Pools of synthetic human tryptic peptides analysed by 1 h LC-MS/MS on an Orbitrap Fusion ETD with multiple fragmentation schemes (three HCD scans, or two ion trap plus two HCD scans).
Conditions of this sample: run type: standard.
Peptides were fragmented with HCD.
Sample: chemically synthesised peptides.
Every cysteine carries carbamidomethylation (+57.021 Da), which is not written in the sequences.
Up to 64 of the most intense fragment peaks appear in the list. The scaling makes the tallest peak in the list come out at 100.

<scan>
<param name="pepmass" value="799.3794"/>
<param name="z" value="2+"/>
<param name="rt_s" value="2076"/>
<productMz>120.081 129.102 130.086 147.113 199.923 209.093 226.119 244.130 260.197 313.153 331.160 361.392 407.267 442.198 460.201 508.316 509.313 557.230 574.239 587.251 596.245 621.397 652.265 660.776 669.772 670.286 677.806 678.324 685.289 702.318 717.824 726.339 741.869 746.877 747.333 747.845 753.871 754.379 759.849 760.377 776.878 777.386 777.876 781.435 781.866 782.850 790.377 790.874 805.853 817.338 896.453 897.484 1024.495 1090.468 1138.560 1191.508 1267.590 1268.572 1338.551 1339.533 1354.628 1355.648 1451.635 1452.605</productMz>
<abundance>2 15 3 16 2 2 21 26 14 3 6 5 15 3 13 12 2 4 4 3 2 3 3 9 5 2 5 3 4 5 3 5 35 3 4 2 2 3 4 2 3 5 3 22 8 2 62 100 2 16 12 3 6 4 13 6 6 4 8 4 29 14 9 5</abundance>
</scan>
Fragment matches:
- imm F, 120.081
- y1-H2O, 129.102
- y1-NH3, 130.086
- y1, 147.113
- b2-H2O, 226.119
- b2, 244.130
- y2, 260.197
- b3-H2O, 313.153
- b3, 331.160
- y3, 407.267
- b4-H2O, 442.198
- b4, 460.201
- y4, 508.316
- b5-NH3, 557.230
- b5, 574.239
- b10-H2O++, 587.251
- b10++, 596.245
- y5, 621.397
- b11-H2O++, 660.776
- b11++, 669.772
- y11++, 677.806
- b6-NH3, 685.289
- b6, 702.318
- b12-NH3++, 717.824
- b12++, 726.339
- y12++, 741.869
- y6, 781.435
- prec-H2O++, 790.377
- prec-NH3++, 790.874
- b7, 817.338
- y7, 896.453
- y8, 1024.495
- b9, 1090.468
- y9, 1138.560
- b10, 1191.508
- y10, 1267.590
- b11, 1338.551
- y11, 1354.628
- b12, 1451.635
Ranked matches: {"DKSENQDCLTFLK": 0.99}
PTMs: only the fixed ones; Monoisotopic mass: 1596.7454 Da; Explained intensity: 85%; Cleavages seen: 12 of 12